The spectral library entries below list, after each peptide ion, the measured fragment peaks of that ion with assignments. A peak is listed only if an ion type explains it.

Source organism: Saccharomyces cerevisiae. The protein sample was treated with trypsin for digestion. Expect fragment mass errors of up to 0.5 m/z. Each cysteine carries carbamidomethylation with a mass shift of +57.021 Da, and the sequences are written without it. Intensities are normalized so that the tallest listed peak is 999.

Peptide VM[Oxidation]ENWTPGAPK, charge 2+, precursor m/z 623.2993
```text
244.21	152 [y2+]
376.19	131 [b3+]
469.32	999 [y5+]
470.32	296 [y5+ isotope]
570.36	437 [y6+]
573.80	412 [y10++]
614.31	185 [p-H2O++]
676.31	212 [b5+]
756.44	293 [y7+]
777.36	176 [b6+]
870.48	245 [y8+]
871.48	149 [y8+ isotope]
999.52	420 [y9+]
1000.52	253 [y9+ isotope]
```
Match confidence: very high

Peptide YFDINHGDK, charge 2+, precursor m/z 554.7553
```text
283.19	415 [a2+]
311.18	106 [b2+]
319.20	67 [y3+]
399.73	58 [y7++]
426.21	215 [b3+]
427.21	63 [b3+ isotope]
456.26	237 [y4+]
457.26	50 [y4+ isotope]
473.26	252 [y8++]
539.29	39 [b4+]
545.79	34 [p-H2O++]
570.30	329 [y5+]
571.30	107 [y5+ isotope]
653.31	59 [b5+]
665.37	43 [y6-H2O+]
683.38	243 [y6+]
684.39	105 [y6+ isotope]
780.40	74 [y7-H2O+]
781.39	119 [y7-NH3+]
782.39	48 [y7-NH3+ isotope]
798.41	999 [y7+]
799.41	429 [y7+ isotope]
928.46	43 [y8-NH3+]
945.48	358 [y8+]
946.48	182 [y8+ isotope]
```
Match confidence: very high

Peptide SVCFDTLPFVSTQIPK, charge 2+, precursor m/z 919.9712
```text
244.21	360 [y2+]
347.18	242 [b3+]
494.25	317 [b4+]
609.27	215 [b5+]
610.28	97 [b5+ isotope]
673.42	456 [y6+]
674.30	114 [y6+ isotope]
692.31	166 [b6-H2O+]
710.32	332 [b6+]
711.31	87 [b6+ isotope]
805.40	589 [b7-H2O+]
806.39	156 [b7-H2O+ isotope]
823.40	397 [b7+]
824.40	160 [b7+ isotope]
826.96	182 [y14++]
1016.61	999 [y9+]
1017.62	497 [y9+ isotope]
```
Match confidence: very high

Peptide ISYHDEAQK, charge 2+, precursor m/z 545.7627
```text
364.21	368 [b3+]
445.74	401 [y7++]
475.29	182 [y4+]
489.26	999 [y8++]
501.29	110 [b4+]
536.79	178 [p-H2O++]
590.32	553 [y5+]
591.32	168 [y5+ isotope]
616.31	145 [b5+]
727.37	727 [y6+]
728.38	253 [y6+ isotope]
745.35	215 [b6+]
816.39	259 [b7+]
817.39	138 [b7+ isotope]
890.44	230 [y7+]
891.44	162 [y7+ isotope]
944.45	107 [b8+]
977.47	276 [y8+]
978.47	163 [y8+ isotope]
```
Match confidence: very high